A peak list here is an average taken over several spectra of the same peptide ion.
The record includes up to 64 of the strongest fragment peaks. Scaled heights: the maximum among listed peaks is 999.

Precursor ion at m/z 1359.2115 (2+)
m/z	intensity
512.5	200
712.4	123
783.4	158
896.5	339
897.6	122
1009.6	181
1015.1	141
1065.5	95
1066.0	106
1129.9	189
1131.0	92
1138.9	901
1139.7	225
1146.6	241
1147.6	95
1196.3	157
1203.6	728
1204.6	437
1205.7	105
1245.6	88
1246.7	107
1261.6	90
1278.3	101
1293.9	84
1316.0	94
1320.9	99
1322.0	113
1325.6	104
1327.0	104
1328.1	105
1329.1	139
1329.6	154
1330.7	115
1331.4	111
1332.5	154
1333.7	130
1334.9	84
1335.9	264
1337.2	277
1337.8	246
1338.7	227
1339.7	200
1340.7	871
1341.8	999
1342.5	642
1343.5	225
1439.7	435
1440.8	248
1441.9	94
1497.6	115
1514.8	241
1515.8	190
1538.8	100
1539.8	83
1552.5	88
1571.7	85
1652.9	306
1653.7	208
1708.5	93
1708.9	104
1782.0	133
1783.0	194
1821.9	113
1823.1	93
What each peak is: y6 (712.4), y7 (783.4), y8 (896.5), y8 M+1 (897.6), y9 (1009.6), b9 (1065.5), y20++ (1138.9), y10 (1146.6), y10 M+1 (1147.6), y21++ (1196.3), y11 (1203.6), y11 M+1 (1204.6), y22++ (1245.6), b11-NH3 (1261.6), y12 (1340.7), y13 (1439.7), y13 M+1 (1440.8), b13 (1514.8), b13 M+1 (1515.8), y14 (1538.8), y14 M+1 (1539.8), b14 (1571.7), y15 (1652.9), b15 (1708.9), y16 (1782.0), b16 (1821.9), b16 M+1 (1823.1)
ID: NLVDFTFVENVVHGHILAAEHLSR (0.99)
Molecular formula: C123H189N35O35
From protein: Sterol-4-alpha-carboxylate 3-dehydrogenase, decarboxylating (Nsdhl, Q5PPL3)
Location: 222-245
Taxon: Rattus norvegicus
Residues the ladder does not order: N1-L2, F5-V8, A19-R24

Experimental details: This sample is of Rattus norvegicus origin. Fragmentation: CID. Fragments were measured at unit resolution, so match them within 0.5 m/z.